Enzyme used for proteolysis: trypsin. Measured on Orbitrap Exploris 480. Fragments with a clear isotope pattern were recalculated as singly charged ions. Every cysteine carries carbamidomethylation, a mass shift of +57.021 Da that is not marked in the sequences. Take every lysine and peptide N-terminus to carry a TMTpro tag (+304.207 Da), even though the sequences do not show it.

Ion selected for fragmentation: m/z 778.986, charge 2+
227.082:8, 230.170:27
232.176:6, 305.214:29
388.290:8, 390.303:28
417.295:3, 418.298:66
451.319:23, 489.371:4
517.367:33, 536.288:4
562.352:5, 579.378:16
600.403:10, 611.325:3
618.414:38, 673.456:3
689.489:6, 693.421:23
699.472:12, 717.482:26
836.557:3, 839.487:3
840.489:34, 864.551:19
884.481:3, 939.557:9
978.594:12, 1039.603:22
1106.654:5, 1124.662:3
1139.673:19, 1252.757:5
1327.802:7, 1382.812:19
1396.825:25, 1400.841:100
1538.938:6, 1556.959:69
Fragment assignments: 451.319: y1 +K, 579.378: y2 +Q, 693.421: y3 +N, 840.489: y4 +F, 939.557: y5 +V, 1139.673: y7 +VT, 418.298: b1 +I, 517.367: b2 +V, 618.414: b3 +T, 717.482: b4 +V, 864.551: b5 +F, 978.594: b6 +N, 1106.654: b7 +Q, 562.352: y2-NH3, 600.403: b3-H2O, 699.472: b4-H2O, 390.303: a1, 489.371: a2, 689.489: a4, 836.557: a5, 1556.959: parent, 305.214: cleaved tag
Suggested sequence: IVTVFNQK
Estimated confidence: 99%
Modifications: only the fixed ones | Monoisotopic mass: 1555.9583 Da | Intensity explained: 66% | Order not shown by the fragments: none